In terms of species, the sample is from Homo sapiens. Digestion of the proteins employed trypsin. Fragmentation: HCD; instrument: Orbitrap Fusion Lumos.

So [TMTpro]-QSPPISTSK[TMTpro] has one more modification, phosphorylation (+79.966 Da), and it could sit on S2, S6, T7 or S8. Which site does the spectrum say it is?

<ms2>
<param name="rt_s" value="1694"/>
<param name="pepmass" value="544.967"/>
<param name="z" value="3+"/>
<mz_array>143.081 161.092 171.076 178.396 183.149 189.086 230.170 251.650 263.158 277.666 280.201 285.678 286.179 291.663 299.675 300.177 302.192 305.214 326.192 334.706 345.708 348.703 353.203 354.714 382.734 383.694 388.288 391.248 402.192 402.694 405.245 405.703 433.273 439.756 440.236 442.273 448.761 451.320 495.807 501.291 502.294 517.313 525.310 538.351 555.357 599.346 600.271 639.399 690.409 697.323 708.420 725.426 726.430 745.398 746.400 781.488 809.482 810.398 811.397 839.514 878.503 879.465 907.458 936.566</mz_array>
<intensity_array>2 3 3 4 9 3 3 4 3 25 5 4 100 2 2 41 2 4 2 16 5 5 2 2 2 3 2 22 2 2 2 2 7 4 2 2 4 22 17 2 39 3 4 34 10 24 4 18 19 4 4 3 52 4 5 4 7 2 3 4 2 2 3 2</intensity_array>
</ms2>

Modification site S2, peptide [TMTpro]-QS[Phospho]PPISTSK[TMTpro]. There is a fit between b2 at 600.271, y4 at 726.430 and y5 at 839.514 and S2, and none between b2 at 600.271, y4 at 726.430 and y5 at 839.514 and S6. With the modification on S2 there is a fit to b2 at 600.271, y3 at 639.399 and y4 at 726.430; with it on T7 there is not. Looking at y2 at 538.351, y3 at 639.399 and y4 at 726.430, the match is with S2, not with S8.

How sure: 99%
Labelled peaks:
  305.214 whole tag
  354.714 y4-H2O(2+)
  433.273 b1
  451.320 y1
  502.294 b2-H3PO4
  517.313 y7(2+)
  538.351 y2
  599.346 b3-H3PO4
  600.271 b2
  639.399 y3
  697.323 b3
  708.420 y4-H2O
  726.430 y4
  809.482 b5-H3PO4
  839.514 y5
  879.465 a5
  907.458 b5
  936.566 y6